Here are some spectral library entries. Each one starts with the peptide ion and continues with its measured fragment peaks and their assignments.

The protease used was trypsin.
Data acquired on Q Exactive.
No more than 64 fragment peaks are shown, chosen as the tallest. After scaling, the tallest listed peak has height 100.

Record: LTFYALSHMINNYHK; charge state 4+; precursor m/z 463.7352
110.071	51	H immonium
120.081	100	F immonium
125.107	7	?
129.102	8	y(1)-H2O+
130.086	8	y(1)-NH3+
136.076	80	Y immonium
142.123	22	?
147.113	8	y(1)+
152.107	11	?
157.133	5	int. AL-CO
169.134	7	?
176.107	5	?
177.102	5	?
179.092	4	?
185.129	5	int. AL
186.091	5	?
187.144	32	a(2)+
197.103	7	int. SH-CO
197.128	5	b(2)-H2O+
203.117	4	?
207.113	9	int. YA-CO
213.089	4	?
215.139	9	b(2)+
221.128	69	int. TF-CO
225.098	17	int. SH
228.166	4	?
231.113	9	int. TF-H2O
235.108	13	int. YA
249.123	13	int. TF
266.161	14	y(2)-H2O+
269.106	4	int. HM
283.144	28	int. FY-CO
284.172	19	y(2)+
301.130	6	int. YH
311.139	7	int. FY
381.226	4	?
391.209	5	?
409.219	5	int. ALSH
447.236	8	y(3)+
448.368	4	?
455.229	5	?
469.223	6	int. LSHM
528.757	14	y(8)++
540.258	5	?
572.274	13	y(9)++
589.323	4	?
628.814	8	y(10)++
636.281	5	?
655.829	4	?
664.331	18	y(11)++
675.323	12	y(5)+
736.856	4	y(12)-H2O++
738.355	4	?
745.342	4	?
745.864	15	y(12)++
773.342	10	?
788.406	15	y(6)+
817.417	4	?
902.428	5	y(7)-NH3+
919.448	24	y(7)+
1044.493	11	?
1056.500	8	y(8)+
1143.537	10	y(9)+
1207.566	7	?
Estimated probability: 99%

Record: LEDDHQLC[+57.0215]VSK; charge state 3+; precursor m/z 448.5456
110.071	28	H immonium
120.081	6	?
129.102	56	y(1)-H2O+
130.065	6	?
130.086	32	y(1)-NH3+
132.081	14	?
133.043	8	C(cam) immonium
136.075	6	?
143.081	3	?
147.113	100	y(1)+
159.092	34	?
170.060	35	?
175.071	4	?
175.118	7	?
177.102	5	?
185.055	4	?
187.107	4	?
187.144	15	?
189.069	4	?
197.128	4	?
203.067	15	?
215.140	21	a(2)+
216.134	5	y(2)-H2O+
228.171	4	?
234.091	6	?
234.145	25	y(2)+
243.134	4	b(2)+
246.181	35	?
248.160	5	?
253.092	3	?
256.129	7	?
266.125	4	?
267.109	7	?
284.124	37	?
299.651	6	?
332.192	4	?
333.213	34	y(3)+
368.122	3	int. DDH
393.690	9	?
430.229	37	?
431.210	17	?
431.238	5	?
436.225	8	y(7)++
450.232	5	?
455.188	5	?
461.235	6	?
493.244	7	y(4)+
496.180	5	int. DDHQ
551.254	11	y(9)++
598.295	5	?
606.329	5	y(5)+
606.769	10	y(10)-H2O++
607.211	6	?
615.774	5	y(10)++
625.223	4	?
699.344	6	?
717.361	3	y(6)-NH3+
720.294	4	b(6)-H2O+
734.392	5	y(6)+
738.304	5	b(6)+
786.373	17	?
807.327	3	?
898.339	5	?
1247.164	3	?
Estimated probability: 99%

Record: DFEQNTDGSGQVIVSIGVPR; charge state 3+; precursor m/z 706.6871
110.071	9	?
120.081	16	F immonium
151.453	7	?
155.938	8	?
175.119	16	y(1)+
185.165	12	?
198.889	10	?
235.108	61	a(2)+
255.145	23	y(2)-NH3+
263.103	26	b(2)+
272.172	33	y(2)+
392.145	17	b(3)+
428.262	64	y(4)+
522.690	9	?
541.345	22	y(5)+
628.378	100	y(6)+
637.327	8	?
696.152	9	?
701.391	9	?
727.445	82	y(7)+
779.905	10	?
784.338	11	?
840.530	62	y(8)+
866.713	8	?
939.598	14	y(9)+
956.356	16	?
981.498	12	?
1068.425	8	?
1094.590	11	?
1099.604	10	?
1268.726	9	y(13)+
1755.364	10	?
2142.605	10	?
Estimated probability: 99%

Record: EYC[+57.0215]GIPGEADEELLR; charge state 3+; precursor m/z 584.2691
120.081	41	?
127.086	12	int. PG-CO
133.043	35	C(cam) immonium
136.076	12	Y immonium
143.118	9	int. GI-CO
147.113	8	?
155.082	50	int. PG
171.113	11	int. GI
173.129	50	?
175.119	57	y(1)+
187.071	28	int. GE
201.124	20	?
203.066	10	?
218.059	25	int. C[+57.0215]G
245.077	9	int. DE
247.108	22	?
256.129	14	?
258.109	9	int. GEA
265.118	17	a(2)+
271.177	11	y(2)-NH3+
275.103	13	b(2)-H2O+
284.124	76	int. PGE
288.203	30	y(2)+
303.149	18	?
310.176	12	?
314.117	8	?
318.110	9	?
331.143	23	int. C[+57.0215]GI
333.179	9	?
344.125	51	?
354.166	9	?
355.162	22	int. PGEA
374.119	10	int. DEE
401.146	48	?
401.288	37	y(3)+
404.214	10	?
409.119	11	?
435.134	24	b(3)-H2O+
452.179	9	?
453.144	11	b(3)+
460.186	16	?
470.189	35	int. PGEAD
492.156	28	b(4)-H2O+
503.284	13	?
510.167	20	b(4)+
530.330	62	y(4)+
547.162	9	?
555.777	10	y(10)-H2O++
564.782	27	y(10)++
595.255	17	a(5)+
623.253	14	b(5)+
641.364	20	y(5)-H2O+
659.372	72	y(5)+
717.378	14	?
757.371	8	y(6)-NH3+
771.381	18	?
774.398	100	y(6)+
845.435	76	y(7)+
884.471	9	?
965.496	16	?
974.481	26	y(8)+
1013.492	13	y(9)-H2O+
1031.502	71	y(9)+
1128.556	16	y(10)+
Estimated probability: 99%

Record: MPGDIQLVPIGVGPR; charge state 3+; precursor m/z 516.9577
120.081	30	?
126.320	6	?
129.102	45	?
134.524	6	?
135.107	6	?
163.595	5	?
175.119	10	y(1)+
183.149	40	?
201.123	6	?
209.616	8	?
211.144	8	?
228.142	8	?
229.102	8	b(2)+
242.151	11	?
268.166	9	int. PIG
270.109	13	int. PGD
297.334	6	?
298.875	7	?
312.166	9	y(3)-NH3+
318.755	7	?
321.649	6	?
340.224	8	?
348.214	10	y(7)++
355.198	7	?
363.788	6	?
370.030	6	?
371.750	7	?
383.192	11	int. PGDI
389.194	8	?
417.188	11	?
452.266	7	?
485.283	44	y(5)+
504.088	7	?
511.252	12	int. PGDIQ
523.294	7	?
530.272	20	?
531.263	10	?
598.370	18	y(6)+
642.294	22	b(6)+
695.420	100	y(7)+
704.452	8	?
730.335	8	?
755.376	18	b(7)+
792.445	34	?
Estimated probability: 99%